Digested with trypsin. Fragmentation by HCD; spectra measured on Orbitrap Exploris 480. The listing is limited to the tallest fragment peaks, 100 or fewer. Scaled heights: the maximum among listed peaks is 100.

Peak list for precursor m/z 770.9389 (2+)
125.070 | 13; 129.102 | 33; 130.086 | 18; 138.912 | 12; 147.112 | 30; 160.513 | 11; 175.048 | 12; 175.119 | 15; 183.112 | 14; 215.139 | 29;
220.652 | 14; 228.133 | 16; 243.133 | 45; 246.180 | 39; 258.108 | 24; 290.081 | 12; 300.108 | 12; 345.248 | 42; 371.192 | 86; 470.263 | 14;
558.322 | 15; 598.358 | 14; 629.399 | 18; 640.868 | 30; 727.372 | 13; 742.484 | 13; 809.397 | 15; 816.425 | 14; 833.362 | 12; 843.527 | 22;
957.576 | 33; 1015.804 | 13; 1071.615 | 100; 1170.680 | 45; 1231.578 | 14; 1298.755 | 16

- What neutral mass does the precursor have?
  1539.863 Da, from (m/z − 1.00728) × 2.

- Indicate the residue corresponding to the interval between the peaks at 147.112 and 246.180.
  Measured gap 99.068 versus residue mass 99.068: a match to valine (V).

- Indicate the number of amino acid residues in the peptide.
  14 residues.

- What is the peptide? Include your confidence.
  - IEQVNNTINAVVVK, 99%

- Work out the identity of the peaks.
  y1 at 147.112, y2 at 246.180, y3 at 345.248, y6 at 629.399, y7 at 742.484, y8 at 843.527, y9 at 957.576, y10 at 1071.615, y11 at 1170.680, y12 at 1298.755, b2 at 243.133, b3 at 371.192, b4 at 470.263, y1-18 at 129.102, y1-17 at 130.086, y12-18(2+) at 640.868, a2 at 215.139, internal QV at 228.133, internal EQ at 258.108

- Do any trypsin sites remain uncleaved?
  Count: 0.

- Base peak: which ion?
  The annotation at m/z 1071.615 is y10, which stands for the last 10 residues (NNTINAVVVK), charge 1+.